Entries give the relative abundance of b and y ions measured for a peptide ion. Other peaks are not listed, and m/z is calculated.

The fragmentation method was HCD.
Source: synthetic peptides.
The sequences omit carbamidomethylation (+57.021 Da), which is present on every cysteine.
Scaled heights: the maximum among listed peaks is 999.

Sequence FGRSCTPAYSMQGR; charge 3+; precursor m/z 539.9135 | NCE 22
175.119	60	y(1)
232.140	90	y(2)
289.639	80	y(5)^2+
304.634	30	b(5)^2+
355.158	250	b(6)^2+
360.199	220	y(3)
361.198	40	b(3)
371.171	270	y(6)^2+
403.684	260	b(7)^2+
439.203	579	b(8)^2+
448.230	539	b(4)
455.216	919	y(8)^2+
491.239	350	y(4)
505.740	30	y(9)^2+
520.735	450	b(9)^2+
564.251	230	b(10)^2+
578.271	999	y(5)
693.800	50	b(12)^2+
709.309	519	b(6)
741.335	749	y(6)
812.372	200	y(7)
877.398	420	b(8)
909.425	310	y(8)
1040.462	70	b(9)

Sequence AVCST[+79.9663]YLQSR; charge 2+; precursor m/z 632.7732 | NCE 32
171.113	999	b(2)
175.119	889	y(1)
262.151	230	y(2)
331.143	210	b(3)
390.210	460	y(3)
503.294	699	y(4)
547.720	330	y(8)^2+
666.357	559	y(5)
934.403	230	y(7)
1094.434	310	y(8)

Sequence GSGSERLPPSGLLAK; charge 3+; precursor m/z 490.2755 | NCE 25
145.061	160	b(2)
147.113	50	y(1)
218.150	30	y(2)
331.234	20	y(3)
343.216	20	y(7)^2+
344.175	70	b(7)^2+
391.742	400	y(8)^2+
392.701	260	b(8)^2+
441.227	30	b(9)^2+
484.743	10	b(10)^2+
501.340	30	y(5)
526.335	30	y(10)^2+
574.258	60	b(6)
588.372	90	y(6)
590.856	80	y(11)^2+
634.372	150	y(12)^2+
662.883	999	y(13)^2+
685.424	450	y(7)
687.342	220	b(7)
782.477	130	y(8)

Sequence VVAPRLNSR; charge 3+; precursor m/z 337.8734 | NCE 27
175.119	30	y(1)
199.144	50	b(2)
371.720	140	y(6)^2+
407.238	999	y(7)^2+
456.772	719	y(8)^2+
489.278	40	y(4)

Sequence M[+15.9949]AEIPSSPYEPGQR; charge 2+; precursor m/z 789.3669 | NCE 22
219.080	150	b(2)
348.122	270	b(3)
457.252	190	y(4)
461.206	569	b(4)
559.267	60	y(10)^2+
586.294	20	y(5)
615.809	40	y(11)^2+
645.291	20	b(6)
680.331	10	y(12)^2+
732.323	60	b(7)
846.410	130	y(7)
933.442	40	y(8)
1020.474	30	y(9)
1117.527	999	y(10)
1121.482	90	b(10)
1230.611	80	y(11)
1359.654	20	y(12)

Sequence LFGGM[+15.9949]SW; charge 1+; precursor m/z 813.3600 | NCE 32
205.097	330	y(1)
261.160	330	b(2)
292.129	999	y(2)
318.181	160	b(3)
375.203	280	b(4)
439.165	410	y(3)
496.186	260	y(4)
522.238	260	b(5)
553.208	250	y(5)
609.270	180	b(6)
700.276	260	y(6)

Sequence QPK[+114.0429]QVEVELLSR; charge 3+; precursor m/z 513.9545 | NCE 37
175.119	370	y(1)
226.119	40	b(2)
262.151	320	y(2)
375.235	440	y(3)
468.257	160	b(3)
488.319	729	y(4)
617.362	999	y(5)
695.383	40	b(5)
716.430	689	y(6)
845.473	290	y(7)
944.541	100	y(8)